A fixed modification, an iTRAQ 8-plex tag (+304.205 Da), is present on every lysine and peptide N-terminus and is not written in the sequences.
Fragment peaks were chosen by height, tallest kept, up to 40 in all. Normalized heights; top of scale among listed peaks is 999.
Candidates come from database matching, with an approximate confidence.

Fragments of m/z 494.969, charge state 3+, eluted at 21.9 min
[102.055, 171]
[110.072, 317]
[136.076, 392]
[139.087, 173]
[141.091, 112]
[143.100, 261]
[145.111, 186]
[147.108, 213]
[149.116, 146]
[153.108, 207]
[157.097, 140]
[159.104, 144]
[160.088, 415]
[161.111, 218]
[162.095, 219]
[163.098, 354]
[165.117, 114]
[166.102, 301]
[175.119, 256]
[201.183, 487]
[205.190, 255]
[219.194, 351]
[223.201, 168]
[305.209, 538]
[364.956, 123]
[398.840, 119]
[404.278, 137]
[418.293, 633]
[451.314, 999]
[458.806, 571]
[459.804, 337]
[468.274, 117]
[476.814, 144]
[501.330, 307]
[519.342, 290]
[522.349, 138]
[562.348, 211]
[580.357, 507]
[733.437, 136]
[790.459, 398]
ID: LTVDGLEK
Est. probability: 99%
Alternatives: none
Modifications: only the fixed ones
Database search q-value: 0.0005
Precursor neutral mass: 1481.885 Da
Residues whose order the peaks leave open: V3-D4
Peak assignments: 451.314 -> y(1), 418.293 -> b(1), 305.209 -> cleaved tag, 580.357 -> y(2), 790.459 -> b(5), 501.330 -> b(2)-H2O, 519.342 -> b(2), 562.348 -> y(2)-H2O, 102.055 -> Imm-E, 733.437 -> b(4)

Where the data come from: The sample material stems from Acanthochromis polyacanthus. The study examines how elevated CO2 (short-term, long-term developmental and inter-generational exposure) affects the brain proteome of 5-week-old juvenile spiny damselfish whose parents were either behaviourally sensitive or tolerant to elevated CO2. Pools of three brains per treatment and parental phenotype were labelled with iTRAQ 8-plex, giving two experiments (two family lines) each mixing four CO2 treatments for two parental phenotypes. Sample details: material: whole brain; time: juvenile, 5 weeks old; extract: protein, tryptic peptides, SCX fractionated; mixed channels: control and elevated CO2 (short-term, long-term, inter-generational) for sensitive and tolerant parental phenotypes. Protease for the digest: trypsin. Instrument of acquisition: Q Exactive HF.